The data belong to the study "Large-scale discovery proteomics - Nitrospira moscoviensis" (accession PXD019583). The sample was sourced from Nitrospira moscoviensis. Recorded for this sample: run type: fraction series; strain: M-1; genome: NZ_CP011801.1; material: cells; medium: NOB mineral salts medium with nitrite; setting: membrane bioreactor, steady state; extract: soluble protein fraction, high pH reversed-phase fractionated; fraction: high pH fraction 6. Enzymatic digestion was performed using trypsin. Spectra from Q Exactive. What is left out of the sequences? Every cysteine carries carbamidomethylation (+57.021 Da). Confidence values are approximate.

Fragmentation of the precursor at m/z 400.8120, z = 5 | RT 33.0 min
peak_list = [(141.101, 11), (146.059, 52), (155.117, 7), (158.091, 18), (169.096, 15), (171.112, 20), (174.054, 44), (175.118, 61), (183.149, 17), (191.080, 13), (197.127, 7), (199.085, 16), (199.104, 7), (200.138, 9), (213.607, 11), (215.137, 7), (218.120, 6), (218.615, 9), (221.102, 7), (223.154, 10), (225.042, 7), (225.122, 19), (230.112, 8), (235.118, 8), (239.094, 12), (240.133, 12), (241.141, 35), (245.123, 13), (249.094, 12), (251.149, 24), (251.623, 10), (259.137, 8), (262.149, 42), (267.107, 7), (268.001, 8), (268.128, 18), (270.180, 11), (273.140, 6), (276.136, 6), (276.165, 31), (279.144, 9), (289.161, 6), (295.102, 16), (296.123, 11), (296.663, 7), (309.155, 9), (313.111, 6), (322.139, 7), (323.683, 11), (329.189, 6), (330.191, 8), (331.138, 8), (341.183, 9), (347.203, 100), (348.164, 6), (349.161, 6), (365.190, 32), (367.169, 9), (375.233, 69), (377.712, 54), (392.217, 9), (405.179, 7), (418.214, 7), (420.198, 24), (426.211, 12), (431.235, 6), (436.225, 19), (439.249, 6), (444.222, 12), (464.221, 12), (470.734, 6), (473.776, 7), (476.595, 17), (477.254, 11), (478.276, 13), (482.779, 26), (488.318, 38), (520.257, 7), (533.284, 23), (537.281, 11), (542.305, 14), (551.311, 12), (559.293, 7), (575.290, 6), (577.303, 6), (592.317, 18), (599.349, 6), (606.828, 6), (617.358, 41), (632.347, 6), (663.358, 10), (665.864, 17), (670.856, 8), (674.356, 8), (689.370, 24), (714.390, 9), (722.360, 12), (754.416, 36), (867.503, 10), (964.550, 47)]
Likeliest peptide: M(+15.99)EKPAPTQHPIHELLSR
Confidence: 99%
Modified residues: oxidation on M1
Molecular formula: C87H142N26O26S
Matched intensity: 38%
Species: Nitrospira moscoviensis
Stretches of unproven order: M1-K3, T7-Q8
Peaks accounted for: y1 at 175.118, y2 at 262.149, y3 at 375.233, y4 at 488.318, y5 at 617.358, y6 at 754.416, y6++ at 377.712, y7 at 867.503, y8 at 964.550, y8++ at 482.779, y9++ at 551.311, y11++ at 665.864, y12++ at 714.390, y12+++ at 476.595, b3 at 405.179, b4++ at 251.623, y1-NH3 at 158.091, y2-NH3 at 245.123, y5-H2O at 599.349, y8-H2O++ at 473.776, y9-H2O++ at 542.305, y10-NH3++ at 606.828, b3-CH4SO at 341.183, a2 at 249.094, internal-TQH-H2O at 349.161, internal-TQH at 367.169, internal-PTQH at 464.221, internal-PTQHPI at 674.356